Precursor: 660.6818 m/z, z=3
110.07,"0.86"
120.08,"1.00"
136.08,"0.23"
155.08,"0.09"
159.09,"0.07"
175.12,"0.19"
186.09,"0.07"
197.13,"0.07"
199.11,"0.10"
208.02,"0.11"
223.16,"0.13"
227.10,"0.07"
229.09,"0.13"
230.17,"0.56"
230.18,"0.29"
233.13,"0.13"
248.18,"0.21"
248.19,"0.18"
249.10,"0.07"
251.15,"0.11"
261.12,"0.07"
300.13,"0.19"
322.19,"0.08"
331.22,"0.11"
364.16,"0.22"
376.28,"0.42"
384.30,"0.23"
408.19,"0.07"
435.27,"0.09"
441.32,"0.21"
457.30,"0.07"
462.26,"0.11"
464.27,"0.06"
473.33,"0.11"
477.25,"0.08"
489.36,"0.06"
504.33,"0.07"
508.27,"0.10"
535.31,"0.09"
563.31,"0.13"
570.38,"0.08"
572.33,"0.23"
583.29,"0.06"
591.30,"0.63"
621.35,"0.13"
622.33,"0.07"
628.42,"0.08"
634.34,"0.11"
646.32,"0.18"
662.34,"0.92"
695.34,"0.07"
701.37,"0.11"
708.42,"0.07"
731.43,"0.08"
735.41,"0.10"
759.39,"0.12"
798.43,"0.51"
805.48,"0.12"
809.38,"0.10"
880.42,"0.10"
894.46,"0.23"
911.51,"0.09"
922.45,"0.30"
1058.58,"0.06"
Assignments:
m/z 175.12: y1+
m/z 322.19: y2+
m/z 435.27: y3+
m/z 572.33: y4+
m/z 701.37: y5+
m/z 798.43: y6+
m/z 911.51: y7+
m/z 1058.58: y8+
m/z 331.22: b1+
m/z 462.26: b2+
m/z 591.30: b3+
m/z 662.34: b4+
m/z 759.39: b5+
m/z 922.45: b6+
m/z 894.46: b13-H2O++
m/z 563.31: a3+
m/z 634.34: a4+
m/z 199.11: int(PE-CO)
m/z 223.16: int(HI-CO)
m/z 227.10: int(PE)
m/z 233.13: int(PY-CO)
m/z 251.15: int(HI)
m/z 261.12: int(PY)
m/z 364.16: int(PEH)
m/z 477.25: int(LPEH)
m/z 110.07: H immonium
m/z 120.08: F immonium
m/z 136.08: Y immonium
m/z 230.17: intact tag
Proposed sequence: (+229.16)-TMEAPYFLPEHIFR - very strong
Modifications: a TMT 6/10/11-plex tag on the N-terminus
Precursor mass error: +2.9 ppm
Bonds covered: 13 of 13
Taxon: Homo sapiens
Neutral mass: 1979.024 Da

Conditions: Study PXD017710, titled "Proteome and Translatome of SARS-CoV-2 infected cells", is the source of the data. Taxon: Homo sapiens. The sample: run type: fraction series; material: cells; fraction: 6. Digested with trypsin. For these measurements the instrument was Q Exactive HF and fragmentation was done by HCD.